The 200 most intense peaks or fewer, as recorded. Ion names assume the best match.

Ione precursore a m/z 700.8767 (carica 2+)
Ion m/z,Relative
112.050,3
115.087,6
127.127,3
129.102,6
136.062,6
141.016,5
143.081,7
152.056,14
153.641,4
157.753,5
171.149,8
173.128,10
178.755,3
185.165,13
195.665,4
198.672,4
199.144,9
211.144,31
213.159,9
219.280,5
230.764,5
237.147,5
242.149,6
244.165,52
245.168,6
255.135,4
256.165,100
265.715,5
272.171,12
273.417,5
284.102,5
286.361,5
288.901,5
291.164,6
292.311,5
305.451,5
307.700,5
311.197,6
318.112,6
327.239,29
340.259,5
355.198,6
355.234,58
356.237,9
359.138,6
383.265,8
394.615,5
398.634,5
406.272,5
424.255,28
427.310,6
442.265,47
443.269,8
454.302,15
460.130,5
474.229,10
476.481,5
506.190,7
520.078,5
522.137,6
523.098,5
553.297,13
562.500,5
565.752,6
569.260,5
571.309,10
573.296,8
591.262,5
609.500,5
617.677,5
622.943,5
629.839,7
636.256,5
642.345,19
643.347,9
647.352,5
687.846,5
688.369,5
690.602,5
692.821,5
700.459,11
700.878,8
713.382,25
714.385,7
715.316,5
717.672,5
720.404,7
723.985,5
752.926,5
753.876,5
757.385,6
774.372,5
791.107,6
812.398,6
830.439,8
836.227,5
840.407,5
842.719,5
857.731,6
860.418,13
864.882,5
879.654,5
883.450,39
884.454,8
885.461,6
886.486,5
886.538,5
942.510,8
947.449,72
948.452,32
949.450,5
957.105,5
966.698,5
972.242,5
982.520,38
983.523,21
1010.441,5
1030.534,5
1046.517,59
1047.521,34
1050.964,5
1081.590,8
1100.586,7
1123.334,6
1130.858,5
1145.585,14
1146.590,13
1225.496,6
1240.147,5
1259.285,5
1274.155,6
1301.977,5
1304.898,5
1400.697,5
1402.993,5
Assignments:
| m/z | ion |
|---|---|
| 244.165 | y2 |
| 442.265 | y4 |
| 571.309 | y5 |
| 642.345 | y6 |
| 713.382 | y7 |
| 860.418 | y8 |
| 947.449 | y9 |
| 474.229 | y9²⁺ |
| 1046.517 | y10 |
| 1145.585 | y11 |
| 573.296 | y11²⁺ |
| 629.839 | y12²⁺ |
| 143.081 | b2 |
| 256.165 | b3 |
| 355.234 | b4 |
| 454.302 | b5 |
| 688.369 | b7 |
| 830.439 | b9 |
| 129.102 | y1-H2O |
| 424.255 | y4-H2O |
| 553.297 | y5-H2O |
| 883.450 | y9-CH4SO |
| 982.520 | y10-CH4SO |
| 1081.590 | y11-CH4SO |
| 115.087 | a2 |
| 327.239 | a4 |
| 700.878 | precursor²⁺ |
| 171.149 | VV-CO internal |
| 185.165 | LV-CO internal |
| 199.144 | VV internal |
| 213.159 | LV internal |
| 383.265 | ALVV internal |
| 245.168 | y2 13C |
| 356.237 | b4 13C |
| 443.269 | y4 13C |
| 643.347 | y6 13C |
| 714.385 | y7 13C |
| 884.454 | y9-CH4SO 13C |
| 885.461 | y9-CH4SO 13C2 |
| 948.452 | y9 13C |
| 949.450 | y9 13C2 |
| 983.523 | y10-CH4SO 13C |
| 1047.521 | y10 13C |
| 1146.590 | y11 13C |
Call: AALVVSM[Oxidation]AAEPTPK - almost certain, 99%
PTMs: oxidation on M7
Molecular formula: C61H105N15O20S
Intensity explained: 63%
Bond coverage: 10 of 13
Protein match: Fungal lipase-type domain-containing protein (CHLRE_09g390615v5, A0A2K3DE56)
Organism: Chlamydomonas reinhardtii

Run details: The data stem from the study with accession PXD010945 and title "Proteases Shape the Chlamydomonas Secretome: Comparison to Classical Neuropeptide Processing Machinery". Derived from Chlamydomonas reinhardtii. Conditions of this sample: material: soluble secretome of mating gametes; extract: SDS-PAGE gel slice, tryptic digest. Protease for the digest: trypsin. For these measurements the instrument was Orbitrap Fusion.